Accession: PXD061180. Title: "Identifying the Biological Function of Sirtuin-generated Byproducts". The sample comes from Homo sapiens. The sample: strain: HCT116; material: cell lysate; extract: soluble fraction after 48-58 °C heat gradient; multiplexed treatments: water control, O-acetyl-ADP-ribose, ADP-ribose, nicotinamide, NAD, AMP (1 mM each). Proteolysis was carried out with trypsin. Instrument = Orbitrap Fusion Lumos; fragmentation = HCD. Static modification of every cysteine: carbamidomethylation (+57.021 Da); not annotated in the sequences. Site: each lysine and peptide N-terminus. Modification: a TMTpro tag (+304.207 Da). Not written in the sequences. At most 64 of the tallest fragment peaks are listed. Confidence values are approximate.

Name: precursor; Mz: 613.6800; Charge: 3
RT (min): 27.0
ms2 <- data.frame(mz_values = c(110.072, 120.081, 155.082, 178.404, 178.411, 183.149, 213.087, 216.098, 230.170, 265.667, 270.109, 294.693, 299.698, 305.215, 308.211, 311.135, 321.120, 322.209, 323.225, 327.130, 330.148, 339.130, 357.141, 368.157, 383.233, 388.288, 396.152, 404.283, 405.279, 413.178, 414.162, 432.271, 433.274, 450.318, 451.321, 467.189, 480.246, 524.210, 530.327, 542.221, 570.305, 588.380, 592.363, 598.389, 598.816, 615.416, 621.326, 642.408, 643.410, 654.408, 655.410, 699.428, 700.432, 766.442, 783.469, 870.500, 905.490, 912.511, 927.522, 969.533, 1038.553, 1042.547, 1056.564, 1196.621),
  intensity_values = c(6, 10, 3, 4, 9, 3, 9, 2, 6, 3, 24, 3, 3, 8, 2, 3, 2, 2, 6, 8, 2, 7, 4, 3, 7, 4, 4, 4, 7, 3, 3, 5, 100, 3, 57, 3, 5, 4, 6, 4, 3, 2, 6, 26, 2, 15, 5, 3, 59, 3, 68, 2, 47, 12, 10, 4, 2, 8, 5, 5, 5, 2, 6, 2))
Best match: QPLGPDGSQGFK
ID confidence: 0.99
Not ruled out: none close
PTMs: only the fixed ones
Explained intensity: 81%
Bond coverage: 11 of 11
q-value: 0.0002
From protein: SUZ RNA-binding domain-containing (SZRD1, Q7Z422)
Position in protein: 138-149
Organism: Homo sapiens
Explained peaks: 120.081 imm. F; 155.082 GP internal; 213.087 PD internal; 216.098 SQ internal; 270.109 GPD internal; 299.698 y(2) 2+; 305.215 cleaved tag; 327.130 GPDG internal; 357.141 PDGS internal; 405.279 a(1); 433.274 b(1); 451.321 y(1); 480.246 PLGPD internal; 530.327 b(2); 542.221 PDGSQG internal; 570.305 y(8) 2+; 598.389 y(2); 598.816 y(9) 2+; 615.416 a(3); 643.410 b(3); 655.410 y(3); 700.432 b(4); 766.442 y(4)-NH3; 783.469 y(4); 870.500 y(5); 912.511 b(6); 927.522 y(6); 969.533 b(7); 1038.553 b(8)-H2O; 1042.547 y(7); 1056.564 b(8); 1196.621 y(9)